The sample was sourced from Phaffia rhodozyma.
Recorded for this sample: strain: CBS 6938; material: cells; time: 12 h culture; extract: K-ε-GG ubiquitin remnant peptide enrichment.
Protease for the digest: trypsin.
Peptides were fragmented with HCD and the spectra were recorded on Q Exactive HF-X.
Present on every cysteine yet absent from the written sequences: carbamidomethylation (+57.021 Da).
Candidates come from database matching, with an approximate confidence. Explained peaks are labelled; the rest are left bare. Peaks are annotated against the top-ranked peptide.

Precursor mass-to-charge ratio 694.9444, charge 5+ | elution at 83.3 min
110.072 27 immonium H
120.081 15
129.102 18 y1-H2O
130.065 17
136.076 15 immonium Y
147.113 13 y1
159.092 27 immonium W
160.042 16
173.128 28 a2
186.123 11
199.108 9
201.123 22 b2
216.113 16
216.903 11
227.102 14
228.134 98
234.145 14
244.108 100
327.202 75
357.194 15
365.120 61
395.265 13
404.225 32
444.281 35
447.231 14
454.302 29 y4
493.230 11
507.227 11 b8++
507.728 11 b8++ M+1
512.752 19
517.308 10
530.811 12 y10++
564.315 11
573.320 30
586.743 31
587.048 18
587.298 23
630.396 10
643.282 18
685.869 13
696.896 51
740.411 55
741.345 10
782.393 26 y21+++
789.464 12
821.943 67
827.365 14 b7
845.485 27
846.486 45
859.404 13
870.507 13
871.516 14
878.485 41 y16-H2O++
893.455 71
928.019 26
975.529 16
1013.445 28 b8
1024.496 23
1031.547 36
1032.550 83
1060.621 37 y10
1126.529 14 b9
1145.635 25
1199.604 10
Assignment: LSHYPNDWIPENCAYTAQHLPSALTHPPLK
Certainty: 60%
Neutral mass: 3469.686 Da
Likely also present: GWLGEGGTLIGTAR, 2+, precursor 694.37. Ions: b2 (244.108); b3 (357.194); y4 (404.225); y5 (517.308); y6 (630.396); y9 (845.485); y11 (1031.547)